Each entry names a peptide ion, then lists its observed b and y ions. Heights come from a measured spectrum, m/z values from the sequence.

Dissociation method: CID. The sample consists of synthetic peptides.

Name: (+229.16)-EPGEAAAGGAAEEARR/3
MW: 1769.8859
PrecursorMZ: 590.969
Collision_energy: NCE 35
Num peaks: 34
175.119 4 y1
201.632 5 y3++
266.154 5 y4++
331.220 11 y2
359.213 23 b1
366.193 3 y6++
401.712 2 y7++
402.257 6 y3
430.223 4 y8++
456.266 2 b2
458.733 12 y9++
494.252 5 y10++
513.287 19 b3
529.771 7 y11++
531.300 8 y4
565.289 48 y12++
629.810 2 y13++
642.330 25 b4
658.321 2 y14++
660.342 4 y5
706.847 100 y15++
713.367 20 b5
731.379 12 y6
784.404 14 b6
798.894 28 b15++
855.441 6 b7
859.438 2 y8
912.462 3 b8
916.460 3 y9
969.484 2 b9
987.497 2 y10
1040.521 2 b10
1240.601 2 b12
1369.643 2 b13

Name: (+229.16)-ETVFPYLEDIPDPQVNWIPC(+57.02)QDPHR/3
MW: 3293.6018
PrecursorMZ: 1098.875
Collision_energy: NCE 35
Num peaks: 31
409.231 12 y3
455.203 1 y7++
460.260 2 b2
524.258 2 y4
559.329 6 b3
652.316 2 y5
661.807 1 y10++
706.397 17 b4
711.341 2 y11++
812.347 2 y6
823.896 54 y13++
909.400 100 y7
929.936 12 y15++
966.513 7 b6
1022.484 14 y8
1079.597 6 b7
1208.640 10 b8
1322.606 13 y10
1323.667 32 b9
1368.647 1 y22++
1418.182 2 y23++
1421.674 3 y11
1436.751 61 b10
1468.705 1 y24++
1533.804 1 b11
1560.752 4 b24++
1646.786 3 y13
1648.831 33 b12
1858.865 8 y15
1873.942 1 b14
1973.010 2 b15

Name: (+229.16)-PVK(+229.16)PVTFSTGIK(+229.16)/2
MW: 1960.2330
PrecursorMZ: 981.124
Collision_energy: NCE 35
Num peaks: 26
376.276 39 y1
426.291 7 b2
489.360 6 y2
540.863 6 b6++
541.326 3 y8++
546.381 14 y3
614.397 1 b7++
647.429 16 y4
708.437 1 b9++
734.461 11 y5
736.948 21 b10++
768.482 13 y10++
783.549 99 b3
793.490 14 b11++
818.016 2 y11++
880.602 17 b4
881.529 30 y6
1080.718 14 b6
1081.646 16 y8
1178.698 100 y9
1227.786 9 b7
1314.819 10 b8
1415.866 5 b9
1472.888 5 b10
1535.956 14 y10
1585.972 32 b11

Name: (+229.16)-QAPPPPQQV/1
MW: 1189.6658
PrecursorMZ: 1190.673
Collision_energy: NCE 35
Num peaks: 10
429.266 2 b2
471.256 2 y4
526.319 2 b3
568.309 27 y5
623.371 1 b4
665.362 21 y6
762.414 100 y7
833.452 8 y8
945.536 4 b7
1073.594 11 b8

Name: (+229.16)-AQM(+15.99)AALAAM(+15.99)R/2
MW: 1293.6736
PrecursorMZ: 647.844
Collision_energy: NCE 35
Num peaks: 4
301.207 50 b1
718.376 50 b5
831.460 100 b6
902.497 50 b7

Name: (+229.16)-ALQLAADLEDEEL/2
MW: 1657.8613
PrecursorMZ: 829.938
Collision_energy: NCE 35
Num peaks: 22
261.145 3 y2
301.207 5 b1
390.187 1 y3
414.291 13 b2
505.214 9 y4
542.350 16 b3
634.257 11 y5
655.434 29 b4
726.471 43 b5
747.341 19 y6
797.508 100 b6
862.368 22 y7
912.535 28 b7
933.405 14 y8
1004.442 11 y9
1025.619 35 b8
1117.526 10 y10
1154.662 47 b9
1245.584 3 y11
1269.689 9 b10
1358.669 3 y12
1398.731 13 b11

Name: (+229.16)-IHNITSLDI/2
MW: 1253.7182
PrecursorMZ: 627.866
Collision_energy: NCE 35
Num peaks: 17
247.129 2 y2
343.254 3 b1
354.224 6 b4++
360.213 1 y3
404.748 10 b5++
447.245 1 y4
448.264 10 b6++
480.313 4 b2
504.806 5 b7++
548.293 5 y5
562.319 100 b8++
594.356 3 b3
707.440 14 b4
808.488 7 b5
895.520 4 b6
912.479 1 y8
1008.604 2 b7

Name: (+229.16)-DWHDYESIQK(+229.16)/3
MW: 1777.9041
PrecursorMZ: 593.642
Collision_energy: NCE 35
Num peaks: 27
252.671 1 y2++
334.671 4 b3++
345.197 12 b1
352.729 1 y4++
376.276 42 y1
392.185 39 b4++
417.250 1 y5++
473.716 30 b5++
498.782 3 y6++
504.334 88 y2
531.276 3 b2
538.238 100 b6++
556.295 8 y7++
581.754 79 b7++
617.418 17 y3
624.825 18 y8++
638.296 12 b8++
668.335 8 b3
702.325 39 b9++
704.450 39 y4
717.864 10 y9++
783.362 7 b4
833.493 11 y5
946.426 2 b5
996.556 4 y6
1075.468 2 b6
1111.583 1 y7

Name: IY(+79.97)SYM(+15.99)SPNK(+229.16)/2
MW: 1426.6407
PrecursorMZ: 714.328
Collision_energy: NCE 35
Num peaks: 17
357.121 25 b2
376.276 13 y1
411.223 1 y5++
444.153 11 b3
490.319 4 y2
492.755 2 y6++
536.271 3 y7++
587.371 81 y3
607.216 14 b4
657.786 8 y8++
674.403 100 y4
754.252 23 b5
821.439 22 y5
841.284 14 b6
984.502 8 y6
1052.380 5 b8
1071.534 36 y7

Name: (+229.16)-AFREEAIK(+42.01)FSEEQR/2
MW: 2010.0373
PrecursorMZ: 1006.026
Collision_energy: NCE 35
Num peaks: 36
301.207 5 b1
303.178 30 y2
432.220 24 y3
448.276 14 b2
483.238 1 y7++
539.780 2 y8++
561.263 6 y4
604.377 18 b3
608.848 22 b8++
639.820 3 y10++
648.295 17 y5
682.382 14 b9++
725.898 15 b10++
733.419 30 b4
782.392 8 y12++
790.420 28 b11++
795.363 22 y6
854.941 47 b12++
855.926 17 y13++
862.462 77 b5
918.970 55 b13++
933.499 23 b6
965.469 46 y7
1046.583 32 b7
1078.553 13 y8
1149.590 100 y9
1216.689 29 b8
1278.632 33 y10
1363.757 21 b9
1407.675 30 y11
1450.789 8 b10
1563.776 4 y12
1579.832 42 b11
1708.874 73 b12
1710.845 19 y13
1836.933 27 b13

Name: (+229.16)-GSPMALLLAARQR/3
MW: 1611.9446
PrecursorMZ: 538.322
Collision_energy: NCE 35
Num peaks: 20
175.119 15 y1
230.143 15 y3++
301.180 10 y5++
303.178 15 y2
357.722 10 y6++
374.224 15 b2
414.264 5 y7++
459.279 5 y3
470.806 10 y8++
471.276 10 b3
530.316 15 y4
601.353 20 y5
602.317 40 b4
620.371 20 y11++
655.894 40 b11++
673.354 100 b5
714.437 15 y6
719.924 90 b12++
786.438 80 b6
899.522 25 b7

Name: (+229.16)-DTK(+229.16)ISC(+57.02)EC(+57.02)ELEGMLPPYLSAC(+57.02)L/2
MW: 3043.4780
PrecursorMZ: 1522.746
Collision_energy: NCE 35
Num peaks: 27
726.349 1 y6
803.503 3 b3
823.402 3 y7
912.450 6 b11++
916.587 4 b4
920.455 100 y8
1003.619 1 b5
1006.481 21 b13++
1033.539 8 y9
1063.023 34 b14++
1111.549 4 b15++
1163.649 2 b6
1221.601 3 y11
1241.607 5 b17++
1292.692 6 b7
1298.149 3 b18++
1341.665 3 b19++
1350.643 2 y12
1377.184 2 b20++
1452.723 1 b8
1457.199 2 b21++
1463.727 1 y13
1581.765 5 b9
1694.849 7 b10
1823.892 18 b11
1880.913 4 b12
1881.843 2 y16

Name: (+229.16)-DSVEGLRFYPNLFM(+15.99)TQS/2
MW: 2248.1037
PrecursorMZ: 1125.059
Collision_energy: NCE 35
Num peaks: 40
345.197 21 b1
432.229 8 b2
482.192 2 y4
531.298 11 b3
567.311 1 b8++
629.260 3 y5
648.843 2 b9++
660.340 41 b4
697.369 2 b10++
717.362 10 b5
742.344 1 y6
754.391 24 b11++
766.882 3 y12++
795.393 1 y13++
810.933 45 b12++
830.446 15 b6
856.387 2 y7
859.914 2 y14++
884.467 62 b13++
909.448 3 y15++
952.964 7 y16++
953.440 35 y8
957.985 31 b14++
986.547 36 b7
1008.509 23 b15++
1072.538 64 b16++
1133.615 12 b8
1263.571 5 y10
1296.679 100 b9
1393.731 4 b10
1419.673 8 y11
1507.774 14 b11
1532.757 2 y12
1589.778 20 y13
1620.858 24 b12
1718.821 6 y14
1767.927 22 b13
1817.889 2 y15
1904.921 19 y16
1914.962 4 b14

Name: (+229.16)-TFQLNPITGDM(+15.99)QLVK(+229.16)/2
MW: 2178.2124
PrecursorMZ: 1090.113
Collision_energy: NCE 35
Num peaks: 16
376.276 21 y1
475.344 7 y2
478.286 7 b2
588.428 7 y3
606.345 36 b3
719.429 36 b4
833.472 100 b5
863.522 21 y5
1035.571 21 y7
1043.609 29 b7
1136.618 14 y8
1144.656 21 b8
1316.705 43 b10
1346.755 50 y10
1460.798 14 y11
1803.951 14 b14